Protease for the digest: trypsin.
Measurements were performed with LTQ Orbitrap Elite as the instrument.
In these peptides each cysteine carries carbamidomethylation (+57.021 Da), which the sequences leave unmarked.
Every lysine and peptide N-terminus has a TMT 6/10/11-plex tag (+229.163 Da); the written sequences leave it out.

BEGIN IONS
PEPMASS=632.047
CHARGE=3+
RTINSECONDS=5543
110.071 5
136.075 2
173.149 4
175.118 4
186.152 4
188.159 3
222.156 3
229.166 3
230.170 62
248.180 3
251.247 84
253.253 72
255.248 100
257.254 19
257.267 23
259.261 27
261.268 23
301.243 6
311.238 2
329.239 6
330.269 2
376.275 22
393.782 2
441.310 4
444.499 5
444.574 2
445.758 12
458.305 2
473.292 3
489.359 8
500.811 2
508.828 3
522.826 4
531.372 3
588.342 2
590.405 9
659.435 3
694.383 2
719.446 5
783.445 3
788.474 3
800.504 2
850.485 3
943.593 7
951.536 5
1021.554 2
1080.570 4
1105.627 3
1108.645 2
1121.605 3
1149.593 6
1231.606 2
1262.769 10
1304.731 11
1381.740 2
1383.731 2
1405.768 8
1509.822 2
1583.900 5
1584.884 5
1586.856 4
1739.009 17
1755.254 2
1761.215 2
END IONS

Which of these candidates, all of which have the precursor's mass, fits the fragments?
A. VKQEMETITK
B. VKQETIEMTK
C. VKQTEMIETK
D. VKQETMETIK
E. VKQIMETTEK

VKQETMETIK (D). b and y ions matched in the spectrum: 8 for A, 8 for B, 9 for C, 14 for D and 4 for E.

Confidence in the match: confident, 99%
Peak labels: 230.170 whole tag | 301.243 a1 | 329.239 b1 | 376.275 y1 | 489.359 y2 | 522.826 b5(2+) | 588.342 b6(2+) | 590.405 y3 | 694.383 b8-H2O(2+) | 719.446 y4 | 783.445 y9(2+) | 850.485 y5 | 943.593 b4 | 951.536 y6 | 1080.570 y7 | 1304.731 b7 | 1405.768 b8